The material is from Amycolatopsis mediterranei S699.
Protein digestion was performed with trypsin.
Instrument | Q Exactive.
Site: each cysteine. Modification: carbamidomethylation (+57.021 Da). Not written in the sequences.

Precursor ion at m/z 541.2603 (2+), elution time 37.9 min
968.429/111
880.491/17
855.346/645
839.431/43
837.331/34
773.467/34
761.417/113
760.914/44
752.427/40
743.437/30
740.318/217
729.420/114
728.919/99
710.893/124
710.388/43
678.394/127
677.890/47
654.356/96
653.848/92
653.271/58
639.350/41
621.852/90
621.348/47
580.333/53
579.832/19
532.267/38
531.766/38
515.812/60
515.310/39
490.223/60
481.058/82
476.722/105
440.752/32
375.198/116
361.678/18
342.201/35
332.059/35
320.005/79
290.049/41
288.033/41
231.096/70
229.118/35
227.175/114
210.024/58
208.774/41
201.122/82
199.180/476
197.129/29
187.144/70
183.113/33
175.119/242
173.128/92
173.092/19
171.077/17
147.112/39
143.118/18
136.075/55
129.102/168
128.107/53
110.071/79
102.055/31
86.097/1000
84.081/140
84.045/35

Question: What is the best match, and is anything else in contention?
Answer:
1. LLDSYDAER: 99%

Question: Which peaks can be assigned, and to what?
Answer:
84.045: imm(E-H2O)
86.097: imm(L/I)
102.055: imm(E)
136.075: imm(Y)
175.119: y1
199.180: a2
201.122: int. LD-CO
227.175: b2
229.118: int. LD
342.201: b3
375.198: y3
490.223: y4
740.318: y6
837.331: y7-H2O
855.346: y7
968.429: y8